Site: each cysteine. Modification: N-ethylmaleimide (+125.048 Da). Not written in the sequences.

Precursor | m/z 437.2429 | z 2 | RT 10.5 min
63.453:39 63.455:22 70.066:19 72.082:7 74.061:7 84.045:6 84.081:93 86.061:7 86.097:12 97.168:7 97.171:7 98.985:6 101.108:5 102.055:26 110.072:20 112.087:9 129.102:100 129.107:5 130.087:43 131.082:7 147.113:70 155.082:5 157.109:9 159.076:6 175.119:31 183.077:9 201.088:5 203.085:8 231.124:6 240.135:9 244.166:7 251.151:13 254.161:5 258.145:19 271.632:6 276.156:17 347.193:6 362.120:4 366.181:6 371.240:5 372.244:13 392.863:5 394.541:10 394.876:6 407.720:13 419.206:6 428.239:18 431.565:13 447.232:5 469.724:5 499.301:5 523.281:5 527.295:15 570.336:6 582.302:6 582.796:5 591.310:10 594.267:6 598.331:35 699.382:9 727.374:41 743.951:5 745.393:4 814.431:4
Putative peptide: RPSSVAEK - 0.95
Modified residues: none
Matched intensity: 59%
Bond coverage: 4 of 7
Source protein: Aluminum tubes, isoform G (alt, Q960Y8)
Precursor neutral mass: 872.471 Da
Stretches of unproven order: R1-P2, S3-V5
Peak identities:
Imm-P 70.07
Imm-V 72.08
Imm-E-H2O 84.05
Imm-K-NH3 84.08
Imm-K 101.11
Imm-E 102.06
Imm-R-NH3 112.09
y1-H2O 129.10
y1-NH3 130.09
y1 147.11
b2 254.16
y2-H2O 258.15
y2 276.16
y3 347.19
parent-H2O++ 428.24
a5 499.30
b5 527.30
a6 570.34
b6 598.33
a7 699.38
b7 727.37

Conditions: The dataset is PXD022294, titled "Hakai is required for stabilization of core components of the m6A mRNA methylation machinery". Taxon: Drosophila melanogaster. Conditions of this sample: strain: S2R+; material: cells; genotype: control knockdown (lacZ dsRNA). Peptides were generated by digestion with trypsin. The measurements used Q Exactive Plus as the mass spectrometer and HCD for fragmentation.